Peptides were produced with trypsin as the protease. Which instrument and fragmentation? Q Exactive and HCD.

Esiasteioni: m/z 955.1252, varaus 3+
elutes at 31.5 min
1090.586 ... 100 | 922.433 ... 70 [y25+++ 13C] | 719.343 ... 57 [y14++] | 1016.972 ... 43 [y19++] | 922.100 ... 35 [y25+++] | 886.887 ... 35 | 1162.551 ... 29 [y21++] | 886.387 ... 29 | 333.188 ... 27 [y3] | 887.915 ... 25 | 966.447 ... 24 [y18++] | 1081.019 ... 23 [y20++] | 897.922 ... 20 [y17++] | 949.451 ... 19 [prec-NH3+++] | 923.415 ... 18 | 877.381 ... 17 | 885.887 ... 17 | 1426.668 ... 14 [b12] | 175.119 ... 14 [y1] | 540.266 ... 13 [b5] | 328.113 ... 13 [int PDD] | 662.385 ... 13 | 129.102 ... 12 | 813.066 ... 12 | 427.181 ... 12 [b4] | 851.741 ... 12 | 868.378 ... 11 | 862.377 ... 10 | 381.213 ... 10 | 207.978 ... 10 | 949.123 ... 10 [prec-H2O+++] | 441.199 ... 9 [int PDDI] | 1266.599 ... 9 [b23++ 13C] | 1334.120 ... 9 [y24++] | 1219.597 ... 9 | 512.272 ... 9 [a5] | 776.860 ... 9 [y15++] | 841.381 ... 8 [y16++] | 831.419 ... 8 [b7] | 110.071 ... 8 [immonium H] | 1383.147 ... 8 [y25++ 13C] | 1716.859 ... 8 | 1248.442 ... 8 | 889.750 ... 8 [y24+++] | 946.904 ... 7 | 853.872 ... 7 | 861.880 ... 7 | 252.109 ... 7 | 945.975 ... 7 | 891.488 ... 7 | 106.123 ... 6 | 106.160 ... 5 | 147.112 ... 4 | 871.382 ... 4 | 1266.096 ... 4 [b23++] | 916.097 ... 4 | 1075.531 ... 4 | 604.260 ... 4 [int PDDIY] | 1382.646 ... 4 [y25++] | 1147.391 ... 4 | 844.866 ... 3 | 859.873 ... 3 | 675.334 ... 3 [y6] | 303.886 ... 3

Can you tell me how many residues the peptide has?
It has 26 residues.

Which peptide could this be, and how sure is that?
VPDDIYKTHLEN(+0.98)NRFGGSGSQVDSAR, probability 95%